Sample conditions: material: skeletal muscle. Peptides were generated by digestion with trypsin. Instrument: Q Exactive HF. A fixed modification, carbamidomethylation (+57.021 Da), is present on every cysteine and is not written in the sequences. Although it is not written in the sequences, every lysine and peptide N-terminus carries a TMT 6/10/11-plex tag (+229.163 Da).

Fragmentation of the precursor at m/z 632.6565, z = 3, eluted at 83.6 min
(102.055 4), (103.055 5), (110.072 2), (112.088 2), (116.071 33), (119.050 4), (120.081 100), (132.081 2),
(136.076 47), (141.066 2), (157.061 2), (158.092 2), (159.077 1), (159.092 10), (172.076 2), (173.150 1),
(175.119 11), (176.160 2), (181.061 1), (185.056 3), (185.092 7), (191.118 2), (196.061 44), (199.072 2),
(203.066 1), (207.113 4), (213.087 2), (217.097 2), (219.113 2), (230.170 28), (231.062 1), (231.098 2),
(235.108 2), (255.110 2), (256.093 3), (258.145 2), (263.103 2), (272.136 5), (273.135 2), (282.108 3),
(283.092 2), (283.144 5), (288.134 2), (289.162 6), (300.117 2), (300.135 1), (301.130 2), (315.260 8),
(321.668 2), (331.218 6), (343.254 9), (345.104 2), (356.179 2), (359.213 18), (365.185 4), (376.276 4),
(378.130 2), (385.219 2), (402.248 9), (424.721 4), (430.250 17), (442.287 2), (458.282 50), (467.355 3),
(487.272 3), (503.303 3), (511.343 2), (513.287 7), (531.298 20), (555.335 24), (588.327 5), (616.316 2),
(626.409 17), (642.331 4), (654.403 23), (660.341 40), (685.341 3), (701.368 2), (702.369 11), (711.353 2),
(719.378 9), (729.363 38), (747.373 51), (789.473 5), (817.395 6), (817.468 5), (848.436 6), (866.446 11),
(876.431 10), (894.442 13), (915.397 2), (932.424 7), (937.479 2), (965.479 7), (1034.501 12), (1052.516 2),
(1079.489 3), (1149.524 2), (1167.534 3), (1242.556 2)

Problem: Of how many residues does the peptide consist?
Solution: 13 residues.

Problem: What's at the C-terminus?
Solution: R, that is, arginine.

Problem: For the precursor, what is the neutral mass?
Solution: 1894.948 Da, the result of (m/z minus 1.00728) times 3.

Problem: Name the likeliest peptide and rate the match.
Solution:
- IDPVYFDDNWLNR | 0.99

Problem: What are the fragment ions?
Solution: imm R-17 at 112.088, imm F at 120.081, imm Y at 136.076, y1-17 at 158.092, imm W at 159.092, y1 at 175.119, cleaved tag at 230.170, y2-17 at 272.136, y2 at 289.162, a1 at 315.260, b1 at 343.254, DDN internal at 345.104, FDD internal at 378.130, y3-17 at 385.219, y3 at 402.248, b2 at 458.282, b3 at 555.335, y4 at 588.327, a4 at 626.409, b4 at 654.403, y5-17 at 685.341, y5 at 702.369, a5 at 789.473, y6 at 817.395, b5 at 817.468, y7-17 at 915.397, y7 at 932.424, y8 at 1079.489, y9 at 1242.556